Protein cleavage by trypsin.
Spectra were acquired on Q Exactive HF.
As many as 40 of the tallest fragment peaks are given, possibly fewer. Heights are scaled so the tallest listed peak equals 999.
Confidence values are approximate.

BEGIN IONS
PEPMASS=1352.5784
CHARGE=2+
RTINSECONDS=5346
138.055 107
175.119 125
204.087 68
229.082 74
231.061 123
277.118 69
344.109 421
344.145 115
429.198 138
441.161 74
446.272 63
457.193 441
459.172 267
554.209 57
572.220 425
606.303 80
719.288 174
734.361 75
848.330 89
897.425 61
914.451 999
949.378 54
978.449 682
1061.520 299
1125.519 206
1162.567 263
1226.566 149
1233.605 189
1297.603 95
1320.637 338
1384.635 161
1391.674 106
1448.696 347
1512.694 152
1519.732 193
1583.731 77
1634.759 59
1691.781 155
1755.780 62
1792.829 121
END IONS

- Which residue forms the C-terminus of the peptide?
  R (arginine).

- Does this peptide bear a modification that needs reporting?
  Yes, specifically acetylation on the N-terminus, oxidation on M19 and carbamidomethylation on C21.

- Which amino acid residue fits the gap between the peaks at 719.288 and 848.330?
  The step is 129.042; glutamate (E) has residue mass 129.043 and matches it.

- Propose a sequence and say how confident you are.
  {"(ac)-ADDLDFETGDAGASATFPM(ox)QC(cam)SALR": "99%"}

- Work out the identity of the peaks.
  y1 = 175.119, y4 = 446.272, y5 = 606.303, y6 = 734.361, y8 = 978.449, y9 = 1125.519, y10 = 1226.566, y11 = 1297.603, y12 = 1384.635, y14 = 1512.694, y15 = 1583.731, y17 = 1755.780, b2 = 229.082, b3 = 344.109, b4 = 457.193, b5 = 572.220, b6 = 719.288, b7 = 848.330, b8 = 949.378, y8-CH4SO = 914.451, y9-CH4SO = 1061.520, y10-CH4SO = 1162.567, y11-CH4SO = 1233.605, y12-CH4SO = 1320.637, y13-CH4SO = 1391.674, y14-CH4SO = 1448.696, y15-CH4SO = 1519.732, y16-CH4SO = 1634.759, y17-CH4SO = 1691.781, y18-CH4SO = 1792.829, b5-H2O = 554.209, a4 = 429.198, int DD = 231.061, int FE = 277.118, int DDL = 344.145, int DDLD = 459.172